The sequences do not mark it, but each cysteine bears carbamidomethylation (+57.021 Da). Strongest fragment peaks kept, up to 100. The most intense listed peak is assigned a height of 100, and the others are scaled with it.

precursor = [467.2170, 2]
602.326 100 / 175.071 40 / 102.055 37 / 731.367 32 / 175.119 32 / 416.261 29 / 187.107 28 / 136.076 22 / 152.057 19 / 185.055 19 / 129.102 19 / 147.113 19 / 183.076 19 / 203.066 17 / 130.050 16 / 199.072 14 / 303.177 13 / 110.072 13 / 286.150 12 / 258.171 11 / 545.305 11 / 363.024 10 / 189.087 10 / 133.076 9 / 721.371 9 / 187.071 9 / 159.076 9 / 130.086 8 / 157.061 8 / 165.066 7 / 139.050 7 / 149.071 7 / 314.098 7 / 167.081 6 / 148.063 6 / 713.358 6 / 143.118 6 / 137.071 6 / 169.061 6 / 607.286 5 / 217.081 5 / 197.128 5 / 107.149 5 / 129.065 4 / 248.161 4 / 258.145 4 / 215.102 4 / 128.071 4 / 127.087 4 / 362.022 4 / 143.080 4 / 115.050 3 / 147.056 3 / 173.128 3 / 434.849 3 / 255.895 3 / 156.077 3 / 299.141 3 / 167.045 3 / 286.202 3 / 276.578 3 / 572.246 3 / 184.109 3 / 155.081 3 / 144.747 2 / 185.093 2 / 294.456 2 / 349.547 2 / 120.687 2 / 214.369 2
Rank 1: DSEGELQR
Conf.: very strong
Mods: none | Monoisotopic mass: 932.4199 Da | Share of listed intensity explained: 54% | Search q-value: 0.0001 | Order not fixed by the main ion series: D1-S2
Fragment assignments: 602.326 is y_5, 175.071 is a_2, 102.055 is imm. E, 731.367 is y_6, 175.119 is y_1, 416.261 is y_3, 185.055 is b_2-18, 203.066 is b_2, 199.072 is int SE-18, 303.177 is y_2, 286.150 is y_2-17, 545.305 is y_4, 189.087 is int SE-28, 187.071 is int EG, 159.076 is int EG-28, 314.098 is b_3-18, 713.358 is y_6-18, 169.061 is int EG-18, 217.081 is int SE

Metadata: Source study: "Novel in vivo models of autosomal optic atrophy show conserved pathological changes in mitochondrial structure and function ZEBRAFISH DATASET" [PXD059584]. Sample organism: Danio rerio. Conditions of this sample: material: larval heads. Protease for the digest: trypsin. MS/MS acquired on Q Exactive. Fragment peaks have been charge-reduced to 1+ wherever their charge could be determined.